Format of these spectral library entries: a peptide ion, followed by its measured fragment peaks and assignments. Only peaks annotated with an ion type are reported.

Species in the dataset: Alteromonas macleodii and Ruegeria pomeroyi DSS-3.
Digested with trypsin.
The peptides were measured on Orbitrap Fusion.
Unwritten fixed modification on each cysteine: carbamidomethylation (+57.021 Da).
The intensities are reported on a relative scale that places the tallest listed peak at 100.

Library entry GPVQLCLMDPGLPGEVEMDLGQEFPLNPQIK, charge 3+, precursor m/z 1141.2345
155.081	12	b2+
183.149	5	int LP-CO
186.087	5	int GQ
211.144	7	int LP
226.118	25	int PQ
229.118	8	int EV
254.150	5	b3+
258.109	5	int QE
260.196	10	y2+
284.124	25	int PGE
286.139	3	int GEV
315.128	5	int GQE
325.187	22	int PVQ
339.202	13	int PQI
340.163	3	int NPQ
371.228	5	y3-NH3+
382.208	7	b4+
383.190	16	int DPGL
453.246	3	int LNPQ
467.296	3	y4-H2O+
472.255	6	int FPLN
485.308	100	y4+
495.290	10	b5+
512.233	14	int PGEVE
550.301	3	int PLNPQ
599.351	15	y5+
643.274	6	int PGEVEM
655.323	7	b6+
663.378	5	int PLNPQI
768.404	5	b7+
809.486	56	y7+
899.449	9	b8+
956.554	26	y8+
1014.474	23	b9+
1085.588	13	y9+
1168.553	7	b11+
1213.653	7	y10+
1253.630	7	a12+
1264.606	5	b12-NH3+
1270.675	26	y11+
1281.630	53	b12+
1383.745	3	y12+
1498.791	6	y13+
Estimated probability: 99%

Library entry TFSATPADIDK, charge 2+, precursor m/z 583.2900
221.128	100	a2+
249.123	19	b2+
262.138	7	y2+
284.123	19	int PAD
318.144	7	b3-H2O+
336.155	4	b3+
375.224	8	y3+
385.171	4	int TPAD
397.208	5	int PADI
490.252	7	y4+
512.235	10	int PADID
658.339	36	y6+
759.389	12	y7+
830.425	6	y8+
899.444	4	y9-H2O+
917.457	29	y9+
Estimated probability: 99%

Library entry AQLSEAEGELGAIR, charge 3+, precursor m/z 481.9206
158.092	12	y1-NH3+
175.119	75	y1+
183.076	12	b2-NH3+
200.102	27	b2+
242.149	8	int LGA
271.176	9	y2-NH3+
288.116	6	int SEA
288.203	10	y2+
359.238	11	y3+
416.261	100	y4+
529.344	44	y5+
600.296	5	b6+
715.409	23	y7+
Estimated probability: 99%

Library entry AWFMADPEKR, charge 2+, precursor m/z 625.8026
158.094	3	y1-NH3+
159.092	8	Imm-W
175.119	26	y1+
227.103	3	int PE
230.129	35	a2+
251.122	11	int FM-CO
258.124	68	b2+
279.117	6	int FM
303.214	26	y2+
306.160	4	int WF-CO
318.109	2	int MAD
334.155	3	int WF
355.198	3	int PEK
405.192	15	b3+
423.709	4	y7++
465.182	3	int FMAD
497.245	7	y8++
512.284	5	y4-NH3+
529.309	100	y4+
590.283	2	y9++
644.336	8	y5+
715.372	24	y6+
846.411	30	y7+
993.481	42	y8+
Estimated probability: 99%